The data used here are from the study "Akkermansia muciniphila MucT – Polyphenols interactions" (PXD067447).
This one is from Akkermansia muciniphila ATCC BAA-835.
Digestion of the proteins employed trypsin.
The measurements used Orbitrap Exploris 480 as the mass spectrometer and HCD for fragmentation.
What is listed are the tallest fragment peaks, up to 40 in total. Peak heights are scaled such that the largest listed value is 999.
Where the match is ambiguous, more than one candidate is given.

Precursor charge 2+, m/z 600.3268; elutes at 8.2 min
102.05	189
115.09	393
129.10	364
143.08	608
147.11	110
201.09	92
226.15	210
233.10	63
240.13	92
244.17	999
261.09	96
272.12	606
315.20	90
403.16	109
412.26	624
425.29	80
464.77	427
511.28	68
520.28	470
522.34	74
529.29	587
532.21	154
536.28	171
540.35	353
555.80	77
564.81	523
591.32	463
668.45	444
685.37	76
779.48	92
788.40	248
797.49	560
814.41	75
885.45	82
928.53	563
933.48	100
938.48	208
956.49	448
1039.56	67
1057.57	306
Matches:
  AAEMEKKPAPK, probability 99%
Modifications: none; Chemical formula: C52H90N14O16S; Error: +0.9 ppm; Bond coverage: 10 of 10
Peaks accounted for:
imm. E 102.05
a2 115.09
y1-H2O 129.10
b2 143.08
y1 147.11
int. AE 201.09
y2-H2O 226.15
int. EM-CO 233.10
y2 244.17
int. EM 261.09
b3 272.12
y3 315.20
b4 403.16
y4 412.26
int. KKPA 425.29
y8++ 464.77
y9-H2O++ 520.28
y9++ 529.29
b5 532.21
y5 540.35
y10-H2O++ 555.80
y10++ 564.81
parent-H2O++ 591.32
y6 668.45
y7-H2O 779.48
b7 788.40
y7 797.49
b8 885.45
y8 928.53
b9-H2O 938.48
b9 956.49
y9-H2O 1039.56
y9 1057.57